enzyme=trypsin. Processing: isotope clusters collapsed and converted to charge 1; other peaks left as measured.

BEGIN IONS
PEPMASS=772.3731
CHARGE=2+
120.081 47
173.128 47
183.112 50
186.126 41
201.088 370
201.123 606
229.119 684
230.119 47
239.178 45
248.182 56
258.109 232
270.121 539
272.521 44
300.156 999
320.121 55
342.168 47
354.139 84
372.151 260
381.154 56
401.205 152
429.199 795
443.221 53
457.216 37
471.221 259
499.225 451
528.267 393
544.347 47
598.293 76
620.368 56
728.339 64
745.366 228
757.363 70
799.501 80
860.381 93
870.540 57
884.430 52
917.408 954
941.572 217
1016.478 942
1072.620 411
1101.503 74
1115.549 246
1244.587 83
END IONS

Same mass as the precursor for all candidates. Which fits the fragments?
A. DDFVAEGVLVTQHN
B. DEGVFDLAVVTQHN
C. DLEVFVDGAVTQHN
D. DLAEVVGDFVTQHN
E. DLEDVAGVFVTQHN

D fits best. b and y ions that find a matching peak: 3 for A, 3 for B, 4 for C, 13 for D and 5 for E.

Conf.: 99%
Fragment annotation:
- 120.08: imm(F)
- 201.09: internal AE
- 201.12: a2
- 229.12: b2
- 270.12: y2
- 300.16: b3
- 381.15: y3-NH3
- 401.21: a4
- 429.20: b4
- 499.23: y4
- 528.27: b5
- 598.29: y5
- 728.34: y6-NH3
- 745.37: y6
- 860.38: y7
- 917.41: y8
- 1016.48: y9
- 1115.55: y10
- 1244.59: y11